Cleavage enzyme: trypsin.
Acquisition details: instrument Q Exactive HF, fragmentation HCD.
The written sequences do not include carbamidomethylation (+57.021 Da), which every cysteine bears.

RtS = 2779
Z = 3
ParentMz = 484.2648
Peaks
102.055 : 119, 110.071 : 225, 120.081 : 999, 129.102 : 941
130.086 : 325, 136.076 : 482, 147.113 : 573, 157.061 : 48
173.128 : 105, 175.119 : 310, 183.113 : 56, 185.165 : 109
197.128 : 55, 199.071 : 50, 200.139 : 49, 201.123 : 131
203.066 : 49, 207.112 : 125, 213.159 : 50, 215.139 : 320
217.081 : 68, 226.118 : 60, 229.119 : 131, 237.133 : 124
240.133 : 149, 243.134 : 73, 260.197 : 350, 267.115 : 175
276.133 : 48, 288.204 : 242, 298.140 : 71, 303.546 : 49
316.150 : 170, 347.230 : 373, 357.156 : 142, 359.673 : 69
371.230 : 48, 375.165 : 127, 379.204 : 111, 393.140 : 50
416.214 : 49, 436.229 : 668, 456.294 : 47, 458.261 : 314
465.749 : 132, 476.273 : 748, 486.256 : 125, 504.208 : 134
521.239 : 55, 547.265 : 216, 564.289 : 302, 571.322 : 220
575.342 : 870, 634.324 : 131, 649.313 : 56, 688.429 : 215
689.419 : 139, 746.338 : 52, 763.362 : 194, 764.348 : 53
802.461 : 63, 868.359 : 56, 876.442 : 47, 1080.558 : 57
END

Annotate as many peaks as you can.
147.11 y1
260.20 y2
347.23 y3
476.27 y4
575.34 y5
688.43 y6
802.46 y7
1080.56 y9
243.13 b2
371.23 b3
486.26 b4
649.31 b5
763.36 b6
876.44 b7
129.10 y1-H2O
130.09 y1-NH3
458.26 y4-H2O
746.34 b6-NH3
215.14 a2
173.13 int SL-CO
183.11 int SL-H2O
185.17 int LV-CO
199.07 int ES-H2O
201.12 int SL
213.16 int LV
217.08 int ES
229.12 int VE
298.14 int VES-H2O
316.15 int VES
393.14 int N(deam)YN
521.24 int KN(deam)YN
102.06 E immonium
136.08 Y immonium

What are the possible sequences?
LEKN(deam)YNLVESLK
Posterior probability: 99%

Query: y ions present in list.
y1, y2, y3, y4, y5, y6, y7 and y9.

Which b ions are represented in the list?
b2, b3, b4, b5, b6 and b7.